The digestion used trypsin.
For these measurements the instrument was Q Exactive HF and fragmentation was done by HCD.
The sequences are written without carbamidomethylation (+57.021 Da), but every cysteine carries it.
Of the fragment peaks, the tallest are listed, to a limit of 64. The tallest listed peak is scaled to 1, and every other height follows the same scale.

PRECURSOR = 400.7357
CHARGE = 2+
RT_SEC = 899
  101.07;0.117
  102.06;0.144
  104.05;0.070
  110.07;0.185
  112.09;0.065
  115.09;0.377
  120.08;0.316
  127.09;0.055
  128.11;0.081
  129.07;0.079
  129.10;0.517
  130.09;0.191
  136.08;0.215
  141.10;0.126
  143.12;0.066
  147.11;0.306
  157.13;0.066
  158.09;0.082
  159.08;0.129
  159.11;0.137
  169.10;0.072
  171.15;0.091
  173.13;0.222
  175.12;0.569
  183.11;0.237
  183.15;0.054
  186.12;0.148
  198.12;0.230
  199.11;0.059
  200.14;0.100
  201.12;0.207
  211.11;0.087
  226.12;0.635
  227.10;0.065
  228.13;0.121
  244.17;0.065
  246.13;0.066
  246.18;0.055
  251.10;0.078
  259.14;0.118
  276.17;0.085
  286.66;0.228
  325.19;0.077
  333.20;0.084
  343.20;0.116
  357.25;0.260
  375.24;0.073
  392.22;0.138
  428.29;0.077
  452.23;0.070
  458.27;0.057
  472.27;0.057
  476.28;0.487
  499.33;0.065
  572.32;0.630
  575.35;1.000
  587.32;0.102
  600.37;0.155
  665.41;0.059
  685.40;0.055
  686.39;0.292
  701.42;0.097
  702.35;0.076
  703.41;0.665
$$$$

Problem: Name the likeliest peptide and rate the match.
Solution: PQVTVTR (0.99)

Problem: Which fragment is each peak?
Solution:
* 175.12 = y(1)
* 276.17 = y(2)
* 375.24 = y(3)
* 476.28 = y(4)
* 575.35 = y(5)
* 703.41 = y(6)
* 226.12 = b(2)
* 325.19 = b(3)
* 158.09 = y(1)-NH3
* 259.14 = y(2)-NH3
* 458.27 = y(4)-H2O
* 685.40 = y(6)-H2O
* 686.39 = y(6)-NH3
* 343.20 = y(6)-H2O^2
* 198.12 = a(2)
* 392.22 = parent-NH3^2
* 173.13 = int(VT-CO)
* 183.11 = int(VT-H2O)
* 200.14 = int(QV-CO)
* 201.12 = int(VT)
* 228.13 = int(QV)
* 101.07 = imm(Q)
* 112.09 = imm(R-NH3)

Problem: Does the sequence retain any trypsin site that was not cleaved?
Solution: None.

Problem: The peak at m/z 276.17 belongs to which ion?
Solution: For m/z 276.17, the assignment is y(2): the last 2 residues (TR), charge 1+.